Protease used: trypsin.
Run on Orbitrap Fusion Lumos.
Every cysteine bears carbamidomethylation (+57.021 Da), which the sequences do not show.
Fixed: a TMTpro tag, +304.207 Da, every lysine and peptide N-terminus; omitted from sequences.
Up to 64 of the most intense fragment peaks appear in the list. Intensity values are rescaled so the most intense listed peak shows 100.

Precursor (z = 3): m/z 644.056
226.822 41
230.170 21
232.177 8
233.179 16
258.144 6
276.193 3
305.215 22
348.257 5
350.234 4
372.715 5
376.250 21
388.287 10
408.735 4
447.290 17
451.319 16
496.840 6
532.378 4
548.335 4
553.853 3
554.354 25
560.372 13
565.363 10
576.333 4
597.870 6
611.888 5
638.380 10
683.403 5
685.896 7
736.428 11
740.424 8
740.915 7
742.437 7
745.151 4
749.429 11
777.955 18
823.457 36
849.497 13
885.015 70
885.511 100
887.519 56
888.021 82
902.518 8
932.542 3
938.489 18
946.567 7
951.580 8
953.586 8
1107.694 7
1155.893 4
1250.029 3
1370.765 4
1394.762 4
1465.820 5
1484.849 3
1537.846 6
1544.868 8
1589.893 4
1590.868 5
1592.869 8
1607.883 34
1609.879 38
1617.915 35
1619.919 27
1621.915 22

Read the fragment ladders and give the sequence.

Precursor at m/z 644.056 and 3+, hence neutral mass 1929.146 Da.

The y ions, taken from the C-terminus, build up from water plus a proton (19.018):
y1 451.319: +432.301 = K(+304.21)
y2 565.363: +114.044 = N
y4 736.428: +171.065 = maybe G + N; order not shown
y5 823.457: +87.029 = S
y6 938.489: +115.032 = D
How far from the last y ion to MH+? 991.66 = a stretch of undetermined residues

For the b series, read from the N-terminus and start from a proton (1.007):
b1 376.250: +375.243 = A with the terminal +304.21
b2 447.290: +71.040 = A
b3 560.372: +113.082 = L/I
b5 1107.694: +547.322 = maybe D + K(+304.21); order not shown

Joining the ladders at b 560.372 and y 938.489: 432.30 = K(+304.21)

These steps get as far as AALKDS<gap 171.065>NK, leaving the gaps open. Mass does not tell L from I, so L stands for either.

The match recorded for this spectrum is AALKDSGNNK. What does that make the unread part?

GN accounts for the 171.065 gap (calc. 171.064).
The whole peptide comes to 1929.147 Da, against 1929.146 measured.

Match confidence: near certain, 99%
Marked peaks:
823.457: y5
554.354: b5++
305.215: intact tag
376.250: b1
938.489: y6
777.955: y9++
447.290: b2
451.319: y1
560.372: b3
736.428: y4
565.363: y2
638.380: prec-NH3+++
740.424: b9++
685.896: y7++
742.437: y8++
1107.694: b5
597.870: b6++
496.840: b4++
348.257: a1
683.403: b8++
532.378: a3
548.335: y2-NH3